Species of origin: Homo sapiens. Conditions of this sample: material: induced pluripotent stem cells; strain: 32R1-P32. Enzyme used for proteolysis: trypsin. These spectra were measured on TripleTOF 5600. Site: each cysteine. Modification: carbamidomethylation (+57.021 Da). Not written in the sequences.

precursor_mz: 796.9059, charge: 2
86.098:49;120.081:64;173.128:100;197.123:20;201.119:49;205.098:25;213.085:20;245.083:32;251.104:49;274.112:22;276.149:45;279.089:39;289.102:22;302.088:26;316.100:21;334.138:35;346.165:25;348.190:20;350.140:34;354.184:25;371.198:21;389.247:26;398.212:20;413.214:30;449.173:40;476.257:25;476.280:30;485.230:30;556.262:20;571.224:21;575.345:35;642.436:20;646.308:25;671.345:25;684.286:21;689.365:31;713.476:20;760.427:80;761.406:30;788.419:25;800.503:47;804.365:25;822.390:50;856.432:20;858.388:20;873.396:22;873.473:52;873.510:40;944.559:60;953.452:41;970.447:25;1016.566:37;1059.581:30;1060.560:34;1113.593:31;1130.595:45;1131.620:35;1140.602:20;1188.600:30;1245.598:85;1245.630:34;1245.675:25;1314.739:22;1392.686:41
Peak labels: 173.128 a_2 | 760.427 y_7 | 120.081 F immonium | 944.559 y_9 | 86.098 L/I immonium | 1392.686 y_13 | 449.173 internal FGED | 873.510 y_8 | 575.345 y_5 | 1245.630 y_12 | 1059.581 y_10 | 1188.600 y_11 | 476.280 y_4 | 389.247 y_3 | 788.419 p-NH3++ | 371.198 internal DALA | 348.190 b_3
Shortlist:
  SIFGEDALANVSIEK [0.90]
Calculated monoisotopic mass: 1591.8094 Da
Matched intensity: 33%
Observed mass: 1591.797 Da
Order not shown by the fragments: S1-I2, A9-N10, I13-K15
Looks chimeric with: DYALNTDSAAGLLIR (2+), giving 350.140 b_3 | 642.436 y_6 | 713.476 y_7 | 800.503 y_8